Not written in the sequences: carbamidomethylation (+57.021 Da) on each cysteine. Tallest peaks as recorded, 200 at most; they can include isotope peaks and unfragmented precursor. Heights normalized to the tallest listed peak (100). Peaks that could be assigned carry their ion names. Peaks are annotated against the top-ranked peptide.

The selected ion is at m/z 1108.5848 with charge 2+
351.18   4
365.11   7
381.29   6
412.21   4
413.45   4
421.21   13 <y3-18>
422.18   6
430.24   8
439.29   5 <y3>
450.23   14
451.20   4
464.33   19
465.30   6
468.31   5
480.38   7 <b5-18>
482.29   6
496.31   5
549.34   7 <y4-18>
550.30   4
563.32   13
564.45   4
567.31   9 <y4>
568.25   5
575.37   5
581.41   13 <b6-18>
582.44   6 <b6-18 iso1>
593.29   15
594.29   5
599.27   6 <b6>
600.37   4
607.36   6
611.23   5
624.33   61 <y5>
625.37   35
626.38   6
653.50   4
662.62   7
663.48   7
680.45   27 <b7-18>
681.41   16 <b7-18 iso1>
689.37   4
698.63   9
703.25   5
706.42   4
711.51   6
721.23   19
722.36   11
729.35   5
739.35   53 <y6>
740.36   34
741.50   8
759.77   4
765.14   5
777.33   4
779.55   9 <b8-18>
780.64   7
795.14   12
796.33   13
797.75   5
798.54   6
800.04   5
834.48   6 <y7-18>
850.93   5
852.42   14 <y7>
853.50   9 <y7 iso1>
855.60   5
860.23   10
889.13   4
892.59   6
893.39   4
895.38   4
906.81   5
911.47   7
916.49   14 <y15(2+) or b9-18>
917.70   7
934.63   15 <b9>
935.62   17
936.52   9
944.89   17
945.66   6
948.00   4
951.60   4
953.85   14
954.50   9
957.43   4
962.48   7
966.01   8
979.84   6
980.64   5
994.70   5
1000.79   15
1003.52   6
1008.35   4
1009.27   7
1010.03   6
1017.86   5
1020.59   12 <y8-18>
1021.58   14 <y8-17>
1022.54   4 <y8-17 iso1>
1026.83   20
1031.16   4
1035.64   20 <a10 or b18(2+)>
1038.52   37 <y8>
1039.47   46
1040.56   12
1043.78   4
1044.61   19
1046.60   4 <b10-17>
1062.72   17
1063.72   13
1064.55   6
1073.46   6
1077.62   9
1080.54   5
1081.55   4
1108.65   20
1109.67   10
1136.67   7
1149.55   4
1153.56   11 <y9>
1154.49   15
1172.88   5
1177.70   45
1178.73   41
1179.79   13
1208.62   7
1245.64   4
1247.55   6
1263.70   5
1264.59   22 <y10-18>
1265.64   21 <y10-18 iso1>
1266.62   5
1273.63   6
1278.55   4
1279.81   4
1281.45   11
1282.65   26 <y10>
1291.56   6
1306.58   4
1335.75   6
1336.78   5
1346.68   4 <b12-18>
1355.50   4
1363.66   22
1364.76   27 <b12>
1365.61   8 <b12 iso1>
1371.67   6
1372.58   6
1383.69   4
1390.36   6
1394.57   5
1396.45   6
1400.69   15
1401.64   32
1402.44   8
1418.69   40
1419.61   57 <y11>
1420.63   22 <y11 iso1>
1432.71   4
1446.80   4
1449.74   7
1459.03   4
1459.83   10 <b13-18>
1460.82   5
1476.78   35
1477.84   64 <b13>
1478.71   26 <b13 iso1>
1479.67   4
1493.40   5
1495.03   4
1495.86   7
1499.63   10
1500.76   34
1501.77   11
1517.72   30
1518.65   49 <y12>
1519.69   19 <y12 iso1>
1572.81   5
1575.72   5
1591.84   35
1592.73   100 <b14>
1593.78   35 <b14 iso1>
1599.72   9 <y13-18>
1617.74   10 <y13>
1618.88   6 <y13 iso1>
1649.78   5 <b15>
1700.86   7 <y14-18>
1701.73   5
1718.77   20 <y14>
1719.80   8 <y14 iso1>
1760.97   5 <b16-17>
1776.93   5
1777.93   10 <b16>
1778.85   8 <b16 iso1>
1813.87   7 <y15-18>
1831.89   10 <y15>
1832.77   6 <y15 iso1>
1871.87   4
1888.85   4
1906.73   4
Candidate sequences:
  VVSVLTVVHQ[+0.9840]DWLN[+0.9840]GKEYK: medium
Neutral mass: 2215.155 Da

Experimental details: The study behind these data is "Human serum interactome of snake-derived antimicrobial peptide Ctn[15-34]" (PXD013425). This one is from Homo sapiens. Proteolysis: trypsin. For these measurements the instrument was LTQ Orbitrap Velos and fragmentation was done by CID. Fragments were measured at unit resolution, so match them within 0.5 m/z.